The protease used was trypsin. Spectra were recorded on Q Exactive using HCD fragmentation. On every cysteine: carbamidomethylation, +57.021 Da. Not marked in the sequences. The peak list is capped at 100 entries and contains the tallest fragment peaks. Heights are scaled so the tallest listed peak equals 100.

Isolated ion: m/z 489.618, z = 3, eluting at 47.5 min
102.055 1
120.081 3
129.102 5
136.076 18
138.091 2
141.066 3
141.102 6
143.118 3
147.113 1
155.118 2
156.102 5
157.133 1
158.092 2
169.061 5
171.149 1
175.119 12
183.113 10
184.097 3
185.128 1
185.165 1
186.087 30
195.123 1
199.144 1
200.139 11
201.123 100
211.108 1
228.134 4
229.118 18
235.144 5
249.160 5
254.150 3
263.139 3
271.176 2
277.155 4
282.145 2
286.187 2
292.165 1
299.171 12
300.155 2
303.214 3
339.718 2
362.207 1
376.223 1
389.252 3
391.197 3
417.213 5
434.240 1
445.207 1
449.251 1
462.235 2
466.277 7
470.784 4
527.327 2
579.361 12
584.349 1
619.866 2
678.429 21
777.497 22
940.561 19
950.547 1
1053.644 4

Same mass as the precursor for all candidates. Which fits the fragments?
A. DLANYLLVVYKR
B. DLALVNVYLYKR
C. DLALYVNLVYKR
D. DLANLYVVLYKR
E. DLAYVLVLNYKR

Candidate D, DLANLYVVLYKR. Counting the matched b and y ions gives 11 for A, 8 for B, 9 for C, 16 for D and 7 for E.

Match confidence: high, 99%
Marked peaks:
imm Y	136.08
int(LA-CO)	157.13
y1-NH3+	158.09
int(VV-CO)	171.15
y1+	175.12
int(LA)	185.13
int(AN)	186.09
int(VV)	199.14
int(NL-CO)	200.14
a2+	201.12
b2-H2O+	211.11
int(NL)	228.13
b2+	229.12
int(YV-CO)	235.14
int(LY-CO)	249.16
int(YV)	263.14
int(LY)	277.16
b3-H2O+	282.15
y2-NH3+	286.19
int(YK)	292.17
int(LAN)	299.17
b3+	300.16
y2+	303.21
y5++	339.72
int(YVV)	362.21
int(LYV)	376.22
y6++	389.25
int(NLY)	391.20
y3-NH3+	449.25
int(ANLY)	462.24
y3+	466.28
y7++	470.78
y8++	527.33
y4+	579.36
y9++	584.35
y10++	619.87
y5+	678.43
y6+	777.50
y7+	940.56
y8+	1053.64